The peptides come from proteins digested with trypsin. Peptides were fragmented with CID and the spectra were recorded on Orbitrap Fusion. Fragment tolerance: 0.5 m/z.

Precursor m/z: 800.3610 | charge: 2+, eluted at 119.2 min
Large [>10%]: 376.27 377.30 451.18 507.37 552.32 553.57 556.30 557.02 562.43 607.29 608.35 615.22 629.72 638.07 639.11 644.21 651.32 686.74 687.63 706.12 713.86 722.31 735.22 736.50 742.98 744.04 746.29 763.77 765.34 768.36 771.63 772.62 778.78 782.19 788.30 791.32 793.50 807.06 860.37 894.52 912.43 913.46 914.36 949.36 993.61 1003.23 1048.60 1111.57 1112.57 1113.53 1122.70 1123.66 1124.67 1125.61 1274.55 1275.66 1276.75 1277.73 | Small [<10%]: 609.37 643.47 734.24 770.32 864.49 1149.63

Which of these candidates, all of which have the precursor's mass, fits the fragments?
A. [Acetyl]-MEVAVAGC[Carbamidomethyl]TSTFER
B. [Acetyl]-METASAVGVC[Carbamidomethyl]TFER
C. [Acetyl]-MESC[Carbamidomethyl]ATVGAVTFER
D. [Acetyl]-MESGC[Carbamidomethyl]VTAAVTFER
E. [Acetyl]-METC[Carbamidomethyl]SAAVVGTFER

Answer: D

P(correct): 0.99
Labelled peaks:
mz,ion
451.18,y3
552.32,y4
651.32,y5
722.31,y6
793.50,y7
894.52,y8
993.61,y9
713.86,y13^2
607.29,b5
706.12,b6
949.36,b9
1048.60,b10
1149.63,b11
860.37,b8-H2O
791.32,precursor-H2O^2